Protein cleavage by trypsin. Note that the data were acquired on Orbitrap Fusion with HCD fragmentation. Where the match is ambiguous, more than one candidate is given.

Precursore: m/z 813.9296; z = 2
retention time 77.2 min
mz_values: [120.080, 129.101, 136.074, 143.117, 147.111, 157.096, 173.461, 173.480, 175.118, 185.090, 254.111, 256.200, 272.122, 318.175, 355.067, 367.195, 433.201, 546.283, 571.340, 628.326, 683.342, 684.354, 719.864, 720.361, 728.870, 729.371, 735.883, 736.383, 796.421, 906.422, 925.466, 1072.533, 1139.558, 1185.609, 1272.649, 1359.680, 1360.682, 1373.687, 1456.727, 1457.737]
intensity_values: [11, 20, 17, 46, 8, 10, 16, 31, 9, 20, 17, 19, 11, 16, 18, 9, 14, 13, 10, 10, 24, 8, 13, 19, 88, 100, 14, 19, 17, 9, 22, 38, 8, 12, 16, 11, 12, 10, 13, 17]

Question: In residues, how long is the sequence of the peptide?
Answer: Residue count: 15.

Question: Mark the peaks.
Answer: 147.11 (y1), 318.18 (y3), 433.20 (y4), 546.28 (y5), 683.34 (y6), 796.42 (y7), 925.47 (y8), 1072.53 (y9), 1185.61 (y10), 1272.65 (y11), 1359.68 (y12), 1456.73 (y13), 728.87 (y13++), 129.10 (y1-H2O), 719.86 (y13-H2O++), 720.36 (y13-NH3++), 143.12 (a2), 157.10 (int. PS-CO), 185.09 (int. PS), 254.11 (int. PSS-H2O), 272.12 (int. PSS), 120.08 (imm. F), 729.37 (y13++ iso1), 1360.68 (y12 iso1), 1457.74 (y13 iso1)

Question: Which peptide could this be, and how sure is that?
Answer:
1. GLPSSLFELHLDGNK - 99%

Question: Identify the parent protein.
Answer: Decorin (ROHU_026585, A0A498M9M2), residues 281 to 295 (not unique: other genes encoding it, 1).

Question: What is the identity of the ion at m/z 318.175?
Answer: The peak at m/z 318.175 comes from y3, that is, the last 3 residues (GNK), charge 1+.

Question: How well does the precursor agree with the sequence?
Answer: Using the theoretical m/z of 813.9279, one obtains an error of +2.0 ppm.